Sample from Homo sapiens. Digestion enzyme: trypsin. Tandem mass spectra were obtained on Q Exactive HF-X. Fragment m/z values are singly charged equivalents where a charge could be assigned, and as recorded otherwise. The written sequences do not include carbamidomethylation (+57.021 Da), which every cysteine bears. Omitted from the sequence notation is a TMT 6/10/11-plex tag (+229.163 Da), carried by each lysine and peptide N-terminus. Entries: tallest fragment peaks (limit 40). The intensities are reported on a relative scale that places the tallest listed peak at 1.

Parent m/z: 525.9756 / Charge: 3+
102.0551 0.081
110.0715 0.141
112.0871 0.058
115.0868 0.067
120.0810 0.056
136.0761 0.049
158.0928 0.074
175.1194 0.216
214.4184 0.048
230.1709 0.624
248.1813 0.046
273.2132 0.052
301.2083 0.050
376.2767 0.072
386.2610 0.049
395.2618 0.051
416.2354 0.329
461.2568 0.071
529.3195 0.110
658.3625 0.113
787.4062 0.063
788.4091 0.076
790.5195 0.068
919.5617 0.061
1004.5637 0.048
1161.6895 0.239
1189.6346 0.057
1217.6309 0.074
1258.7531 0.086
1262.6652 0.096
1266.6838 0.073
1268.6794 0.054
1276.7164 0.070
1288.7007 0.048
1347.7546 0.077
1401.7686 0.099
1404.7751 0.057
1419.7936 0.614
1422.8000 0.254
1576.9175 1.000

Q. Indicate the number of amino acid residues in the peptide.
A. The peptide has 10 residues.

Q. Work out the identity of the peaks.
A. {"175.1194": "y1 +R", "395.2618": "y5^2", "301.2083": "b1 +A", "416.2354": "b2 +D", "529.3195": "b3 +I", "658.3625": "b4 +E", "787.4062": "b5 +E", "158.0928": "y1-NH3", "386.2610": "y5-H2O^2", "273.2132": "a1", "102.0551": "immonium E", "112.0871": "immonium R-NH3", "230.1709": "whole tag"}

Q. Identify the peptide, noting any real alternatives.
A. ADIEEIKSGR
How sure: 99%

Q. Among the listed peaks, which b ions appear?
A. b1, b2, b3, b4 and b5.

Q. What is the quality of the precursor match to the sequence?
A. The computed m/z is 525.9751; the error is therefore +1.0 ppm.

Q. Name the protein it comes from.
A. Nucleobindin-2 (NUCB2, P80303), residues 78 to 87.

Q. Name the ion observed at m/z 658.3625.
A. Peak m/z 658.3625 -> b4: the first 4 residues (ADIE), charge 1+.